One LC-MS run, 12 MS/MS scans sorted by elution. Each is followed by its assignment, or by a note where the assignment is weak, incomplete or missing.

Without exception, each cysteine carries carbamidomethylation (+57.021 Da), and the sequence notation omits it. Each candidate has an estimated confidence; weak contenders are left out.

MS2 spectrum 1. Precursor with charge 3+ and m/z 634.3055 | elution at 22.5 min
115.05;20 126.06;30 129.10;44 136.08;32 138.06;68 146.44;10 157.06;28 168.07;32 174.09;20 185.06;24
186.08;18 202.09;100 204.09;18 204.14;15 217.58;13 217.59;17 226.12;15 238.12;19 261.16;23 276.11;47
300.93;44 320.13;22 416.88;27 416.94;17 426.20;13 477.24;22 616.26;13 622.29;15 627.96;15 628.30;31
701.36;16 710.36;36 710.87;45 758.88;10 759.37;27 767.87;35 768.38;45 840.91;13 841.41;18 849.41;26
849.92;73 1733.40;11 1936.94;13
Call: no peptide assigned

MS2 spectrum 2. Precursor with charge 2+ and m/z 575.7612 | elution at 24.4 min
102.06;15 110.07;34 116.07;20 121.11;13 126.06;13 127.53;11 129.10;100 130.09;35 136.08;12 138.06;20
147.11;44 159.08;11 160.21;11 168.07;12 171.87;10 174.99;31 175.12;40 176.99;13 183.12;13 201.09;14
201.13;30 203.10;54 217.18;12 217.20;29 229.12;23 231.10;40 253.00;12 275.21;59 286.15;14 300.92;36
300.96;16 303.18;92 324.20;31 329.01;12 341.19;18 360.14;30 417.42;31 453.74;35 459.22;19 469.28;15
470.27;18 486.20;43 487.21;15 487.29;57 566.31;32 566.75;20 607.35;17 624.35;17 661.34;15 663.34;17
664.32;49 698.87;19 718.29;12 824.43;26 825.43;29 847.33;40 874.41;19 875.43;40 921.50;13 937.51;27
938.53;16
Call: not identified

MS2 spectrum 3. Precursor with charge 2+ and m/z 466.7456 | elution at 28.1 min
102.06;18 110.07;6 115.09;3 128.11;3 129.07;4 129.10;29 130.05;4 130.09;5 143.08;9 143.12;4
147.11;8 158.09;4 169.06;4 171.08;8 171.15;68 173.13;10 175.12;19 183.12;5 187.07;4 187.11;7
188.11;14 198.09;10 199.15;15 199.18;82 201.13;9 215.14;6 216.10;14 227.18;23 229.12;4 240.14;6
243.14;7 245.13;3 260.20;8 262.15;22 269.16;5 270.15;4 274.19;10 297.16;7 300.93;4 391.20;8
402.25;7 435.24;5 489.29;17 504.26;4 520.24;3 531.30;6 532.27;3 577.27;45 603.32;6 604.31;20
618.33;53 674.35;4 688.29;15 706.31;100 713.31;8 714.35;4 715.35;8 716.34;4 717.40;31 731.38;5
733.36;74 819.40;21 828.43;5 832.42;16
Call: LLEGEESR
Match confidence: high, 99%
Close rivals: none close
Precursor mass error: +16.7 ppm
Fragment ions:
102.06;18(imm E) 110.07;6(none) 115.09;3(none) 128.11;3(none) 129.07;4(none) 129.10;29(none) 130.05;4(none) 130.09;5(none) 143.08;9(none) 143.12;4(none)
147.11;8(none) 158.09;4(y1-NH3) 169.06;4(none) 171.08;8(none) 171.15;68(none) 173.13;10(none) 175.12;19(y1) 183.12;5(none) 187.07;4(none) 187.11;7(none)
188.11;14(none) 198.09;10(none) 199.15;15(none) 199.18;82(a2) 201.13;9(none) 215.14;6(none) 216.10;14(none) 227.18;23(b2) 229.12;4(none) 240.14;6(none)
243.14;7(none) 245.13;3(y2-NH3) 260.20;8(none) 262.15;22(y2) 269.16;5(none) 270.15;4(none) 274.19;10(none) 297.16;7(none) 300.93;4(none) 391.20;8(y3)
402.25;7(none) 435.24;5(none) 489.29;17(none) 504.26;4(none) 520.24;3(y4) 531.30;6(none) 532.27;3(none) 577.27;45(y5) 603.32;6(none) 604.31;20(none)
618.33;53(none) 674.35;4(none) 688.29;15(none) 706.31;100(y6) 713.31;8(none) 714.35;4(none) 715.35;8(none) 716.34;4(none) 717.40;31(none) 731.38;5(none)
733.36;74(none) 819.40;21(y7) 828.43;5(none) 832.42;16(none)
Another precursor seems to contribute: VVEDNLSR/2 at m/z 466.25, with y4 489.29, y5 604.31, y6 733.36, y7 832.42

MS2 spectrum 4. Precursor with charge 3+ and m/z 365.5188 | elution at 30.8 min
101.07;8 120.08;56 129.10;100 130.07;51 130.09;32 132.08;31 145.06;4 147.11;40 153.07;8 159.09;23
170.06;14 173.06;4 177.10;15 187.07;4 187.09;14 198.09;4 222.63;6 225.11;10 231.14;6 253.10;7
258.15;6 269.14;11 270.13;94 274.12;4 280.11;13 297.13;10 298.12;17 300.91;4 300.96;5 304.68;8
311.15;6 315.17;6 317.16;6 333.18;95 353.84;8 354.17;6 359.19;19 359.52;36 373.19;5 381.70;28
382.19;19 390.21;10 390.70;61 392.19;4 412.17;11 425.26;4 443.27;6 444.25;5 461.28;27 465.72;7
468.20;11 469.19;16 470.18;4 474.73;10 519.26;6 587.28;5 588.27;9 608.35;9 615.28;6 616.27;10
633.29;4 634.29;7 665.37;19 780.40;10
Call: not identified

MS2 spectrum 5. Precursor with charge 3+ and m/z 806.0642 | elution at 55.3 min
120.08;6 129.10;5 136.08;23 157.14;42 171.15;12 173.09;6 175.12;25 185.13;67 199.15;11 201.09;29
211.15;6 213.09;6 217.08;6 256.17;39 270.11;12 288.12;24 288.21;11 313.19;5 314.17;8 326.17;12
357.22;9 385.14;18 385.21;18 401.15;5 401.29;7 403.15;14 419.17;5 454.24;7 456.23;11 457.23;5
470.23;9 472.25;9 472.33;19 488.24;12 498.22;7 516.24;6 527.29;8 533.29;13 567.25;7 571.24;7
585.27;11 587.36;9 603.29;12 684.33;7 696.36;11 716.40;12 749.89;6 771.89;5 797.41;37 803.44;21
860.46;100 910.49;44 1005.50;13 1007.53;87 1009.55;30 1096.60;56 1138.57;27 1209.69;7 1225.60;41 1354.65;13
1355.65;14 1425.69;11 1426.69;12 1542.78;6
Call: none found

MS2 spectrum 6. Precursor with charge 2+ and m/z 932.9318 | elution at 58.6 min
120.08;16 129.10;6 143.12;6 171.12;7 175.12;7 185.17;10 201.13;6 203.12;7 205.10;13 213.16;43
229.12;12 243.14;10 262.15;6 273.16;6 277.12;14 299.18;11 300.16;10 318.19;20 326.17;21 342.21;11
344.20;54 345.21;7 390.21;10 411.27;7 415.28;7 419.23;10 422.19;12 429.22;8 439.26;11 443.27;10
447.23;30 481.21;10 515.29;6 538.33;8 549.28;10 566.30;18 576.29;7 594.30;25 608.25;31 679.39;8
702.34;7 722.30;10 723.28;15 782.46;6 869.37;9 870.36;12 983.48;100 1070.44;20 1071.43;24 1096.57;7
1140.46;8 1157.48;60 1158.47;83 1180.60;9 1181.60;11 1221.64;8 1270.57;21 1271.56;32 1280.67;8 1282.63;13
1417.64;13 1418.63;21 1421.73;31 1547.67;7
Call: unknown

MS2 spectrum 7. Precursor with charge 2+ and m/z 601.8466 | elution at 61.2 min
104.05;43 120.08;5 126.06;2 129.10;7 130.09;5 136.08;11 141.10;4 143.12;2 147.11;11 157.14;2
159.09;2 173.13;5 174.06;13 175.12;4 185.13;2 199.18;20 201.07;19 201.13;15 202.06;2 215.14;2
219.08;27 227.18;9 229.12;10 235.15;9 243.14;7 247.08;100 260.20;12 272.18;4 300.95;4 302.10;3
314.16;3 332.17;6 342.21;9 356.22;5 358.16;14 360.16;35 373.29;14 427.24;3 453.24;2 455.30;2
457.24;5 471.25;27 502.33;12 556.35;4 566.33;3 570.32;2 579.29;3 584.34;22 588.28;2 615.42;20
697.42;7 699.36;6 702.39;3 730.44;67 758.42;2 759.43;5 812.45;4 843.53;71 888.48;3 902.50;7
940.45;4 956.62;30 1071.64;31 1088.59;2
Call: LDDILEMLLK
Match confidence: fairly high, 90%
Close rivals: none close
Precursor mass error: +13.2 ppm
Fragment ions:
104.05;43(imm M) 120.08;5(none) 126.06;2(none) 129.10;7(y1-H2O) 130.09;5(y1-NH3) 136.08;11(none) 141.10;4(none) 143.12;2(none) 147.11;11(y1) 157.14;2(none)
159.09;2(none) 173.13;5(none) 174.06;13(none) 175.12;4(none) 185.13;2(none) 199.18;20(none) 201.07;19(none) 201.13;15(a2) 202.06;2(none) 215.14;2(none)
219.08;27(none) 227.18;9(none) 229.12;10(b2) 235.15;9(none) 243.14;7(none) 247.08;100(none) 260.20;12(y2) 272.18;4(none) 300.95;4(none) 302.10;3(none)
314.16;3(none) 332.17;6(none) 342.21;9(none) 356.22;5(none) 358.16;14(none) 360.16;35(none) 373.29;14(y3) 427.24;3(none) 453.24;2(none) 455.30;2(none)
457.24;5(b4) 471.25;27(none) 502.33;12(none) 556.35;4(none) 566.33;3(none) 570.32;2(b5) 579.29;3(none) 584.34;22(none) 588.28;2(none) 615.42;20(none)
697.42;7(none) 699.36;6(b6) 702.39;3(none) 730.44;67(none) 758.42;2(none) 759.43;5(none) 812.45;4(none) 843.53;71(none) 888.48;3(none) 902.50;7(none)
940.45;4(none) 956.62;30(none) 1071.64;31(none) 1088.59;2(none)

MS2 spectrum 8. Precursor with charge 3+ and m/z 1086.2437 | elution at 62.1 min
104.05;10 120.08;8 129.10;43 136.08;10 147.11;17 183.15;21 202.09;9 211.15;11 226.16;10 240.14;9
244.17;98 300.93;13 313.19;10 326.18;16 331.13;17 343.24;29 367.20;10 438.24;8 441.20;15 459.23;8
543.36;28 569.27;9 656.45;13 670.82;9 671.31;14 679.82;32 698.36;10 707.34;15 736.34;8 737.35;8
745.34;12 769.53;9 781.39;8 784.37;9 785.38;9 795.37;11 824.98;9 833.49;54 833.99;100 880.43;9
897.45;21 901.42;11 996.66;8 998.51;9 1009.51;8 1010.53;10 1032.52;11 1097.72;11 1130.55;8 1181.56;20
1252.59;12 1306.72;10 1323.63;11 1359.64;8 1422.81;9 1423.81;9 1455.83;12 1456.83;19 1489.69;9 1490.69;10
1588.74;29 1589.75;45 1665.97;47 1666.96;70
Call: no reliable match

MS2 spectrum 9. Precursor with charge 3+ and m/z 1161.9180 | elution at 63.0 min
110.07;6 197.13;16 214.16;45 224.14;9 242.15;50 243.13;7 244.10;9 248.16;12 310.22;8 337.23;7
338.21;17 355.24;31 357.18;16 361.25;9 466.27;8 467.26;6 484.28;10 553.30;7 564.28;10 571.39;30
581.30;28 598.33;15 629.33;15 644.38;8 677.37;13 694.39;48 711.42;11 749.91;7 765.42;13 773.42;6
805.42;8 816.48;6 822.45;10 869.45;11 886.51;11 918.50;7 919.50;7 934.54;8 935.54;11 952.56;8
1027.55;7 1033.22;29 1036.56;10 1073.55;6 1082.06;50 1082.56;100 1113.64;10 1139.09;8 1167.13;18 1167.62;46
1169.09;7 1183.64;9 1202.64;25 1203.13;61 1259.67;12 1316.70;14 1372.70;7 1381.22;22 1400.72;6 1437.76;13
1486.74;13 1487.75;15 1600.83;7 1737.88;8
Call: unassigned

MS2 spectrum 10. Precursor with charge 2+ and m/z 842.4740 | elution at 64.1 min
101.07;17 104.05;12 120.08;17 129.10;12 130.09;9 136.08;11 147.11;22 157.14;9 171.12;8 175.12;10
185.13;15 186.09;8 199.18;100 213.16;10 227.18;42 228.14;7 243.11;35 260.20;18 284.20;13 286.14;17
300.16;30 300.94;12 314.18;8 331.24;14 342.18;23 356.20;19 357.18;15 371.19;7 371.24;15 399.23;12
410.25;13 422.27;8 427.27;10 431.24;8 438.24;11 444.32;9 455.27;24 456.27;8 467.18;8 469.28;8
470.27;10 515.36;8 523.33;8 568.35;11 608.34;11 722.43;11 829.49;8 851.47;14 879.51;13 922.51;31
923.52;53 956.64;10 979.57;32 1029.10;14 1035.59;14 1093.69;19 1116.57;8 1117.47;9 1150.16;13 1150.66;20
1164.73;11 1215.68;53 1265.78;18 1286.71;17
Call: unassigned

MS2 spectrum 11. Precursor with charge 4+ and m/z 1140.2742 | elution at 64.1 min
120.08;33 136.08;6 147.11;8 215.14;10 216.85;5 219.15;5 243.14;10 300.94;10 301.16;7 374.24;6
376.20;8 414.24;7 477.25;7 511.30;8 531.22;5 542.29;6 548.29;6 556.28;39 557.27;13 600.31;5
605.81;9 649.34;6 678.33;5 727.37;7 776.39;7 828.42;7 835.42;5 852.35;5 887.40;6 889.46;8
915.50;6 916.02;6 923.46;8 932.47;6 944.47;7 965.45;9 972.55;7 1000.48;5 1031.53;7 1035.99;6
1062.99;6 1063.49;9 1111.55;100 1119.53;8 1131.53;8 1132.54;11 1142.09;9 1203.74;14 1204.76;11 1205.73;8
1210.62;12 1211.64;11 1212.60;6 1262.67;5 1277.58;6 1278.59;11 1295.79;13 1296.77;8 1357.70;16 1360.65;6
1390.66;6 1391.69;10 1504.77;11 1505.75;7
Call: unassigned

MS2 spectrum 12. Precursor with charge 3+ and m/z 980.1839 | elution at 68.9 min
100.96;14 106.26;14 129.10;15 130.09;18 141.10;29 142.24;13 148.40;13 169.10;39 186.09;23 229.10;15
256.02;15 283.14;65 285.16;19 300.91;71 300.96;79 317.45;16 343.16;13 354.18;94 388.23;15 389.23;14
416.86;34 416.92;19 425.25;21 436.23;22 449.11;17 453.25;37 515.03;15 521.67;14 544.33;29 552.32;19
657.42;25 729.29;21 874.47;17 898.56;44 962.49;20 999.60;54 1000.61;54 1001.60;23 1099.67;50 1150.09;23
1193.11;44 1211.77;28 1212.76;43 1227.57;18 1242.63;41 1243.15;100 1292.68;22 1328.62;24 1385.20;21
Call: no reliable match

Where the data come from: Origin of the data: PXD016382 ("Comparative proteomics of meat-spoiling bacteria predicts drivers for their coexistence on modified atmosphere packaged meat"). The sample: material: bacterial cells; medium: meat simulation medium; time: exponential growth phase. Cleavage enzyme: trypsin. Fragmentation: HCD; instrument: Q Exactive HF-X.